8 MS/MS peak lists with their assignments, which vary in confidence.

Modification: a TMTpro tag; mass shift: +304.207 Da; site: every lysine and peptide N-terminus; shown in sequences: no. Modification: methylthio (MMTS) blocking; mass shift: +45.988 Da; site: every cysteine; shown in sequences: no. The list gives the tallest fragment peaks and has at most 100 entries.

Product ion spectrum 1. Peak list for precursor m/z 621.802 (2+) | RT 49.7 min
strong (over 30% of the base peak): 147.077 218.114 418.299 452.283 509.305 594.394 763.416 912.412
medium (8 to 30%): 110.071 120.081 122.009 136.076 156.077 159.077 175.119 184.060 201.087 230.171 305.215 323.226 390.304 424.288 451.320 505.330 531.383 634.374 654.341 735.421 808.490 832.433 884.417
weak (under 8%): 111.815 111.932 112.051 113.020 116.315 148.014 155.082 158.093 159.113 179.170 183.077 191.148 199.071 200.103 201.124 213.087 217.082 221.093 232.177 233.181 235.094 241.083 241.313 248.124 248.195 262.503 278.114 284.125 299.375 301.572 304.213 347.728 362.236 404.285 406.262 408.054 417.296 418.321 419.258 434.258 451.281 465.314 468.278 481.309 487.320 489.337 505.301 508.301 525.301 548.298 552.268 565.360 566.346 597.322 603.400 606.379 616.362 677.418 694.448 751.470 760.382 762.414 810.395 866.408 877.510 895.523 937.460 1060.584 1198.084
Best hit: ISEECIAQ (prob. 0.99)
Peak identities:
| m/z | ion |
|---|---|
| 147.077 | y(1) |
| 200.103 | y(2)-18 |
| 201.087 | y(2)-17 |
| 218.114 | y(2) |
| 305.215 | tag ion |
| 390.304 | a(1) |
| 418.299 | b(1) |
| 487.320 | b(2)-18 |
| 505.330 | b(2) |
| 606.379 | a(3) |
| 616.362 | b(3)-18 |
| 634.374 | b(3) |
| 735.421 | a(4) |
| 763.416 | b(4) |
| 884.417 | a(5) |
| 912.412 | b(5) |

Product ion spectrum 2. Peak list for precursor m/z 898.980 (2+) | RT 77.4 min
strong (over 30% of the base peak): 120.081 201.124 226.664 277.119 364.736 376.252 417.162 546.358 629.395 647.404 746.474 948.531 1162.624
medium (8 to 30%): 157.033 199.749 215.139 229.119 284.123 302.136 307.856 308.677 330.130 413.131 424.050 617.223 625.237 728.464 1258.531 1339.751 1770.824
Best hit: AGLTVSDVDIFEIN (prob. 0.90)
Peak identities:
| m/z | ion |
|---|---|
| 120.081 | F immonium |
| 201.124 | internal TV |
| 215.139 | internal LT |
| 229.119 | y(2)-17 |
| 277.119 | internal FE |
| 284.123 | internal VSD-18 |
| 302.136 | internal VSD |
| 330.130 | internal DVD |
| 376.252 | b(1) |
| 417.162 | internal SDVD |
| 546.358 | b(3) |
| 629.395 | b(4)-18 |
| 647.404 | b(4) |
| 728.464 | b(5)-18 |
| 746.474 | b(5) |
| 948.531 | b(7) |
| 1162.624 | b(9) |

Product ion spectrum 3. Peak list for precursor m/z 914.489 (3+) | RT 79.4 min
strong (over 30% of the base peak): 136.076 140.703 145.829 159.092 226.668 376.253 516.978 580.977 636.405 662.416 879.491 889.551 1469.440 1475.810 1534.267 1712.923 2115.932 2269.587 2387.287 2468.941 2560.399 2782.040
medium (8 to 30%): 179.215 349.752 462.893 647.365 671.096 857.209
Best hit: AFIQDPDGYWIEILNPNK (prob. 0.70)
Peak identities:
| m/z | ion |
|---|---|
| 136.076 | Y immonium |
| 159.092 | W immonium |
| 376.253 | b(1) |
| 636.405 | b(3) |
| 662.416 | y(3) |
| 879.491 | b(5) |
| 889.551 | y(5) |

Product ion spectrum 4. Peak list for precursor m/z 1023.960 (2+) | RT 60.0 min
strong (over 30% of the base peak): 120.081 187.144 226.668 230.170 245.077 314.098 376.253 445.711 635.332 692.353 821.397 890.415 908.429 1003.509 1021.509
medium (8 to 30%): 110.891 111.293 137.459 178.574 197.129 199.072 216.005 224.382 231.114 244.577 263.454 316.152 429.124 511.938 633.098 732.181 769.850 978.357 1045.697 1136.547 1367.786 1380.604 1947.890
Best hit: ASGDGESLDEDSEFTLA (prob. 0.99)
Peak identities:
| m/z | ion |
|---|---|
| 120.081 | F immonium |
| 245.077 | internal DE |
| 316.152 | internal SLD |
| 376.253 | b(1) |
| 635.332 | b(4) |
| 692.353 | b(5) |
| 821.397 | b(6) |
| 890.415 | b(7)-18 |
| 908.429 | b(7) |
| 1003.509 | b(8)-18 |
| 1021.509 | b(8) |
| 1136.547 | b(9) |
| 1380.604 | b(11) |

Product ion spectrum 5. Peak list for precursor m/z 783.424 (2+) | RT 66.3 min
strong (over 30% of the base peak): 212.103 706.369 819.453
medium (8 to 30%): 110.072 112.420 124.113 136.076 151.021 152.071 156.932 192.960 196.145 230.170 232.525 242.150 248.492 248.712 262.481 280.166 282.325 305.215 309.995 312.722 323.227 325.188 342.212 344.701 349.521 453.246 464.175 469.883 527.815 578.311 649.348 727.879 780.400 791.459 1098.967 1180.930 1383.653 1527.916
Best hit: DGTAGIPNLQLY (prob. 0.45)
Peak identities:
| m/z | ion |
|---|---|
| 136.076 | Y immonium |
| 242.150 | internal AGI |
| 305.215 | tag ion |
| 325.188 | internal IPN |
| 453.246 | internal PNLQ |
| 578.311 | b(3) |
| 649.348 | b(4) |
| 706.369 | b(5) |
| 791.459 | a(6) |
| 819.453 | b(6) |

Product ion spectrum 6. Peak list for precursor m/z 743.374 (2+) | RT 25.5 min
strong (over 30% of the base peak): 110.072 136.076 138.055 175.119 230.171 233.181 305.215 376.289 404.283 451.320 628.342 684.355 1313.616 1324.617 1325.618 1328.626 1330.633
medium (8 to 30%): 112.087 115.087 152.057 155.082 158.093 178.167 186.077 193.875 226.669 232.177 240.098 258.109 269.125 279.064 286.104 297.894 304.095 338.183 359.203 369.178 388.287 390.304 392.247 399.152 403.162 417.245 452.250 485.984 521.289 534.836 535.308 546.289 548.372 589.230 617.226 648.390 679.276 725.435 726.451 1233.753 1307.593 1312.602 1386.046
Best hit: SEYQQELER (prob. 0.99)
Peak identities:
| m/z | ion |
|---|---|
| 112.087 | R-17 immonium |
| 136.076 | Y immonium |
| 158.093 | y(1)-17 |
| 175.119 | y(1) |
| 305.215 | tag ion |
| 392.247 | b(1) |
| 417.245 | y(3) |
| 521.289 | b(2) |
| 546.289 | y(4) |
| 684.355 | b(3) |

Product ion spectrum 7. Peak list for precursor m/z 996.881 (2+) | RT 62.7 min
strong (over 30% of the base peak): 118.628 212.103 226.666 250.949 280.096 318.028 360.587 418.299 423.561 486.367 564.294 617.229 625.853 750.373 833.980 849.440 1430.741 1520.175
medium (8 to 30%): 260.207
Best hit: SGDWVCPNPSCGNM[+15.9949]N (prob. 0.85)
Peak identities:
| m/z | ion |
|---|---|
| 280.096 | y(2) |
| 564.294 | b(3) |
| 750.373 | b(4) |
| 849.440 | b(5) |

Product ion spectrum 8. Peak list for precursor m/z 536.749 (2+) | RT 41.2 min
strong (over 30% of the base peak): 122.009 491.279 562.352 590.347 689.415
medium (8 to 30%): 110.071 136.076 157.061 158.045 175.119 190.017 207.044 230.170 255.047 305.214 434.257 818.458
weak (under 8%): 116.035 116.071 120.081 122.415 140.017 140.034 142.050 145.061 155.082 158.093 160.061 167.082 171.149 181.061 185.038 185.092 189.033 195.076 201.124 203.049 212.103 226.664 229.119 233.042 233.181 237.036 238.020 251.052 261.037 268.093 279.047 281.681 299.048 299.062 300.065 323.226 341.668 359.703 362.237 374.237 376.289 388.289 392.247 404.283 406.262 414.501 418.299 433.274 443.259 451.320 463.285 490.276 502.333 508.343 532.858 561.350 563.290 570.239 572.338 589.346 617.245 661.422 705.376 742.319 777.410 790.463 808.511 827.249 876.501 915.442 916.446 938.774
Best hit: EGVVECS (prob. 0.85)
Peak identities:
| m/z | ion |
|---|---|
| 201.124 | internal VE-28 |
| 229.119 | internal VE |
| 237.036 | y(2)-18 |
| 251.052 | internal EC-28 |
| 255.047 | y(2) |
| 261.037 | internal EC-18 |
| 279.047 | internal EC |
| 305.214 | tag ion |
| 406.262 | a(1) |
| 434.257 | b(1) |
| 463.285 | a(2) |
| 491.279 | b(2) |
| 562.352 | a(3) |
| 572.338 | b(3)-18 |
| 590.347 | b(3) |
| 661.422 | a(4) |
| 689.415 | b(4) |
| 790.463 | a(5) |
| 818.458 | b(5) |

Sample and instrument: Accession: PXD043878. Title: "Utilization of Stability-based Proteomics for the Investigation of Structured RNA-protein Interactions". Sample species: Homo sapiens. Experimental condition: strain: LNCaP; material: nuclear lysate. enzyme=trypsin. Note that the data were acquired on Orbitrap Exploris 480 with HCD fragmentation.